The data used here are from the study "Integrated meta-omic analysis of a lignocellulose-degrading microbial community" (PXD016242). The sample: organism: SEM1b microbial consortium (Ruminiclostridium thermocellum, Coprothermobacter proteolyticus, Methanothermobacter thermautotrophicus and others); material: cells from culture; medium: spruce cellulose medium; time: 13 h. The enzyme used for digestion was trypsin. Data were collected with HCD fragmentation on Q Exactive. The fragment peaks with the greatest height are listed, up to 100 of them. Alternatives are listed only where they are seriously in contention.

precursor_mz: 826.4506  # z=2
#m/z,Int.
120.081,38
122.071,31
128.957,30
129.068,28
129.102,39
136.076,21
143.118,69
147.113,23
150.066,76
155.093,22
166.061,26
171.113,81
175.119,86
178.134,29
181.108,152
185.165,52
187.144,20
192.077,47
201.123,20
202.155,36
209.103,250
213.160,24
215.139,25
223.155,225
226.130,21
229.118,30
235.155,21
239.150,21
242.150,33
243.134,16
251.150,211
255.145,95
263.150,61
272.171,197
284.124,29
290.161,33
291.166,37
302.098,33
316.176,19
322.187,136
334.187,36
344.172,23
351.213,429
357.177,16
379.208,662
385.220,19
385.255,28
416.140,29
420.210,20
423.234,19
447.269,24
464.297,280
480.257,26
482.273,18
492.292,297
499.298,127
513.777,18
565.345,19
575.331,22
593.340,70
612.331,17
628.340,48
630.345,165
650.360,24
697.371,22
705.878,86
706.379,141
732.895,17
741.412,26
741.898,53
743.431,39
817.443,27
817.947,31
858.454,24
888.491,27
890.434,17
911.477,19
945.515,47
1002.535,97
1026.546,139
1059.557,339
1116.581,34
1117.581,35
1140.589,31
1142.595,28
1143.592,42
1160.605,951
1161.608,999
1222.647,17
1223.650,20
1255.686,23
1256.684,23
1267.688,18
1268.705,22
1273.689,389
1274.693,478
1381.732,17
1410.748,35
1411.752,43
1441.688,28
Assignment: GIAHITGGGFIENIPR
Est. probability: 0.99
Other contenders: none
Modified residues: none; Monoisotopic mass: 1650.8842 Da; Error: +1.5 ppm; Share of listed intensity explained: 81%; Precursor neutral mass: 1650.887 Da
Explained peaks:
120.081: imm F
143.118: a2
171.113: b2
175.119: y1
181.108: int. AH-CO
187.144: int. IT-CO
209.103: int. AH
215.139: int. IT
223.155: int. HI-CO
242.150: b3
243.134: int. IE
251.150: int. HI
255.145: y2-NH3
272.171: y2
322.187: int. IAH
351.213: a4
357.177: int. IEN
379.208: b4
385.255: y3
423.234: int. AHIT
464.297: a5
482.273: y4-NH3
492.292: b5
499.298: y4
565.345: a6
575.331: b6-H2O
593.340: b6
628.340: y5
650.360: b7
705.878: y13++
706.379: y13++ isotope
817.443: precursor-H2O++
817.947: precursor-H2O++ isotope
888.491: y7
911.477: b10
945.515: y8
1002.535: y9
1059.557: y10
1142.595: y11-H2O
1160.605: y11
1161.608: y11 isotope
1255.686: y12-H2O
1256.684: y12-H2O isotope
1273.689: y12
1274.693: y12 isotope
1410.748: y13
1411.752: y13 isotope